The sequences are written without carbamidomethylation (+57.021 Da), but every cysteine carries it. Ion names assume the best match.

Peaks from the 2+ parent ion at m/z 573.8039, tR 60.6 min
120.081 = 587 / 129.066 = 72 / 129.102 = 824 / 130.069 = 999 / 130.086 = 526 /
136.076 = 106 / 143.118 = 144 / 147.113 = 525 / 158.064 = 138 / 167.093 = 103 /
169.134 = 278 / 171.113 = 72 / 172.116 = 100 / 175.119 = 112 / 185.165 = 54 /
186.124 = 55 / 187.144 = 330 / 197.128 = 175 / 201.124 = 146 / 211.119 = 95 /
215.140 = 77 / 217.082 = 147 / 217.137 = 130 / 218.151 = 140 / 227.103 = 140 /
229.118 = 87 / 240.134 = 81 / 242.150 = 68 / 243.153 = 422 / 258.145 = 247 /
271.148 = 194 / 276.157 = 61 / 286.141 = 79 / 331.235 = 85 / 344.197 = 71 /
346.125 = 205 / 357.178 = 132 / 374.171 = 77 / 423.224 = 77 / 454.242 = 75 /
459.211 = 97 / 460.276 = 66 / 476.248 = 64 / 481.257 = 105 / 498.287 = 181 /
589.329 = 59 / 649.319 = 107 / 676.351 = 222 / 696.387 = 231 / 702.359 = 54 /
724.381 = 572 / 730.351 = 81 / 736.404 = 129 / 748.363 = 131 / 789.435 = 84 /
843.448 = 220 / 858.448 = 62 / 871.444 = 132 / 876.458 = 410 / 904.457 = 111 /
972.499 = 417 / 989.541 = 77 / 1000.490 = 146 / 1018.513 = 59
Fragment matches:
F immonium: 120.081
y1-18: 129.102
a1: 130.069
y1-17: 130.086
y1: 147.113
b1: 158.064
int PE: 227.103
a2: 243.153
y2-18: 258.145
b2: 271.148
y2: 276.157
int PEF: 374.171
y3: 423.224
int ARPE: 454.242
b4-17: 481.257
b4: 498.287
y5: 649.319
a6: 696.387
b6: 724.381
y7-18: 858.448
b7: 871.444
y7: 876.458
a8: 972.499
y8: 989.541
b8: 1000.490
Proposed peptide: [+26.0157]-MLARPEFEK (fairly confident)
Mods: an acetaldehyde adduct on the N-terminus; Monoisotopic mass: 1145.5903 Da; Bonds covered: 6 of 8; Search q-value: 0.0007; Species: Treponema denticola

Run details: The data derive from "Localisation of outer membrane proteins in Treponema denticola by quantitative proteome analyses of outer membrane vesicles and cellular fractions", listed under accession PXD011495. The sample derives from Treponema denticola ATCC 35405. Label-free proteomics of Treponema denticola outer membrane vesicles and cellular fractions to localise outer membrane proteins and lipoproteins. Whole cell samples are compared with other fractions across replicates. Recorded for this sample: strain: ATCC 35405. The proteins were cleaved with trypsin. The fragmentation method was HCD, and the measurements were made on Q Exactive.